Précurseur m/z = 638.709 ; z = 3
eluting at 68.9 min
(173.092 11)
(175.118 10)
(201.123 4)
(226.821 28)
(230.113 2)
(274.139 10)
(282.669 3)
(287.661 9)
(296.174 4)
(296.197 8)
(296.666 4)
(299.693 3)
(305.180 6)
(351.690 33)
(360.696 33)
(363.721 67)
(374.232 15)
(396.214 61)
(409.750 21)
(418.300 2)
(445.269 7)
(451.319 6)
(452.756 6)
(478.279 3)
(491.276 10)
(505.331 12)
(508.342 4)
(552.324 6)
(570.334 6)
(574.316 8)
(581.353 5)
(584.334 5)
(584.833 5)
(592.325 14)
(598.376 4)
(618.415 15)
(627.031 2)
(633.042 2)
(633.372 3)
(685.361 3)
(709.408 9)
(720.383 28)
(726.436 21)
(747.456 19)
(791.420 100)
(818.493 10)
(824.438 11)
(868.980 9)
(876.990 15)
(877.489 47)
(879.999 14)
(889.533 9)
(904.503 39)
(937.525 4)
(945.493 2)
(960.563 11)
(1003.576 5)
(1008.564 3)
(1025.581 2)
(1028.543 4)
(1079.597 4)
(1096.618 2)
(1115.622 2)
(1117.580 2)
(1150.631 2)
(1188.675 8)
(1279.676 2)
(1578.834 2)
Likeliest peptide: (tmtpro)-SLIEAAAIDGAGPIRR
Probability correct: 99%
Chemical formula: C77[13C]7H145N23[15N]2O25 | Calculated monoisotopic mass: 1913.1019 Da | Backbone bonds with an ion: 9 of 15 | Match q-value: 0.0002 | Stretches of unproven order: S1-L2, I8-D9, G10-A11, G12-R15
Identified fragments:
175.118 y1
299.693 y5++
363.721 y7++
505.331 b2
581.353 y5-NH3
584.334 y12++
584.833 y12++ isotope
598.376 y5
618.415 b3
709.408 y7-NH3
726.436 y7
747.456 b4
818.493 b5
824.438 y8-NH3
889.533 b6
937.525 y9-NH3
960.563 b7
1008.564 y10-NH3
1025.581 y10
1079.597 y11-NH3
1096.618 y11
1150.631 y12-NH3
1188.675 b9
1279.676 y13-NH3

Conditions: Enzyme used for proteolysis: trypsin. The instrument in this experiment was Orbitrap Fusion Lumos.